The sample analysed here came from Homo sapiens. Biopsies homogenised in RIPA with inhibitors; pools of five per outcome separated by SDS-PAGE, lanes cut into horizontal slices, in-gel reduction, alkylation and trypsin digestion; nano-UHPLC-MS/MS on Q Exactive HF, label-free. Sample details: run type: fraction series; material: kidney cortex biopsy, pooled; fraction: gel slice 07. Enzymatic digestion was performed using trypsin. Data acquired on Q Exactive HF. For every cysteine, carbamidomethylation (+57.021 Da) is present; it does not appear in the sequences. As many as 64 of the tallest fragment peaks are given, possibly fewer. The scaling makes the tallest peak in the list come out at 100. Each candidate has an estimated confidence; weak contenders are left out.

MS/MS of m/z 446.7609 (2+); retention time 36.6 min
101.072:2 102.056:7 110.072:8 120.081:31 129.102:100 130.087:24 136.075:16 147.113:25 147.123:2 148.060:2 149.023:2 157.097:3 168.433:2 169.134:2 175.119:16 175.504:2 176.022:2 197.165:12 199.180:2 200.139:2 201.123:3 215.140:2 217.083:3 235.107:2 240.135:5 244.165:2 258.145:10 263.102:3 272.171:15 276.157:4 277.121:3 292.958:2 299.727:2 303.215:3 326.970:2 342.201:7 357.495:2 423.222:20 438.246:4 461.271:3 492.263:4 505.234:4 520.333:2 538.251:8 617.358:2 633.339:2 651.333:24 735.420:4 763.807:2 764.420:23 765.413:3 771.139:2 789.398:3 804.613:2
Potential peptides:
- KLLDFEK - 99%
PTMs: none; Molecular formula: C42H69N9O12; Calculated monoisotopic mass: 891.5066 Da; Precursor mass error: +0.8 ppm; Cleavages seen: 6 of 6; From protein: Cadherin-6 (CDH6, P55285); Protein positions: 333-339; Organism: Homo sapiens; Residues the ladder does not order: none
Ion assignments:
| m/z | ion |
|---|---|
| 102.056 | Imm-E |
| 120.081 | Imm-F |
| 129.102 | y1-H2O+ |
| 130.087 | y1-NH3+ |
| 147.113 | y1+ |
| 258.145 | y2-H2O+ |
| 276.157 | y2+ |
| 342.201 | int. LLD |
| 423.222 | y3+ |
| 438.246 | p-NH3++ |
| 538.251 | y4+ |
| 617.358 | b5+ |
| 651.333 | y5+ |
| 764.420 | y6+ |